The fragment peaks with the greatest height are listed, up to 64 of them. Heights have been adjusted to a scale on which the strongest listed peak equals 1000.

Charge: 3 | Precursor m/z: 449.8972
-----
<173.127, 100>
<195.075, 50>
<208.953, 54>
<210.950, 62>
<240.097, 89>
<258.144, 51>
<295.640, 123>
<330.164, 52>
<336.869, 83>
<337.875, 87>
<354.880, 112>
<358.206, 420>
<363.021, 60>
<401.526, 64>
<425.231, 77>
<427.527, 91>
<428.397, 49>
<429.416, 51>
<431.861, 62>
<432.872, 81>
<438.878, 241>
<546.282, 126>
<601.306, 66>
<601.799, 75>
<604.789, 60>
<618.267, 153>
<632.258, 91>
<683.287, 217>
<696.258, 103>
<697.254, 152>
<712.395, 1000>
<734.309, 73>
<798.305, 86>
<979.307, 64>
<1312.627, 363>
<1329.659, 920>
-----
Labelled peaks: 358.206 = y4 | 712.395 = y7 +PEK | 425.231 = y8(2+) +H | 546.282 = y10(2+) +NQ | 601.306 = y11-H2O(2+) | 601.799 = y11-NH3(2+) | 240.097 = b2-NH3 | 618.267 = b5-H2O
Interpretation: QQNQHPEKPGGK
Certainty: 0.90
PTMs: none
Error: +0.5 ppm
Matched intensity: 36%
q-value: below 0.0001
From protein: Pericentriolar material 1 protein (PCM1, Q15154)
Neutral mass: 1346.670 Da

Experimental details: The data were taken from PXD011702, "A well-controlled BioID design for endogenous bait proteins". organism=Homo sapiens. HCT116 cells, doxorubicin 1 µM and biotin 50 µM for 24 h, RIPA lysis, streptavidin bead enrichment of biotinylated proteins, on-bead trypsin digestion, label-free LC-MS/MS on Q Exactive (HCD). Sample details: strain: HCT116; material: cells; treatment: doxorubicin and biotin; dose: doxorubicin 1 µM; biotin 50 µM; time: 24 h; medium: McCoy's 5A with dialyzed FBS; extract: streptavidin enrichment of biotinylated proteins. The proteins were cleaved with trypsin. Tandem mass spectra were obtained on Q Exactive. Charge deconvolution was applied to those fragments whose charge was readable.